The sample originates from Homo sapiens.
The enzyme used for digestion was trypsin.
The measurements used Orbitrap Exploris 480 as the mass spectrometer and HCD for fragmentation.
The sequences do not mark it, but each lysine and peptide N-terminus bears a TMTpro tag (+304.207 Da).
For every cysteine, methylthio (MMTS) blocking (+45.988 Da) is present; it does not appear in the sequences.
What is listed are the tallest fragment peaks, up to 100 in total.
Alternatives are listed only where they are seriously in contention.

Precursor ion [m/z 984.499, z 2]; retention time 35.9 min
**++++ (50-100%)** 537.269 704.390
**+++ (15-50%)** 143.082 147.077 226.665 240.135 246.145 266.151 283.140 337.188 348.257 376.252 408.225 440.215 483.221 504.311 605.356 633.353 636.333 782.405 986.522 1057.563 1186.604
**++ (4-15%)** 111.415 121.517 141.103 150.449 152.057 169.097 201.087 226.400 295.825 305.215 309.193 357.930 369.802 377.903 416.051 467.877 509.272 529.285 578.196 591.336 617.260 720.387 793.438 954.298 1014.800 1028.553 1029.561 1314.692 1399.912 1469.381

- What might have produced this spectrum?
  {"AQEAPGQAEPPAAAEVQ": "99%"}

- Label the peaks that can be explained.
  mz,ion
704.390,b4
537.269,int(PPAAAE)
147.077,y1
633.353,b3
337.188,int(PPAA)
782.405,y8
1186.604,b9
266.151,int(PPA)
408.225,int(PPAAA)
376.252,b1
504.311,b2
440.215,int(PAAAE)
986.522,b7
240.135,int(PAA)
605.356,a3
1057.563,b8
283.140,int(PGQ)
348.257,a1
483.221,int(PGQAE)
246.145,y2
305.215,tag ion
1029.561,a8

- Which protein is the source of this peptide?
  Na(+)/H(+) exchange regulatory cofactor NHE-RF1 (NHERF1, O14745), residues 113 to 129.

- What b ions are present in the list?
  b1, b2, b3, b4, b7, b8 and b9.

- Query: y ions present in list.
  y1, y2 and y8.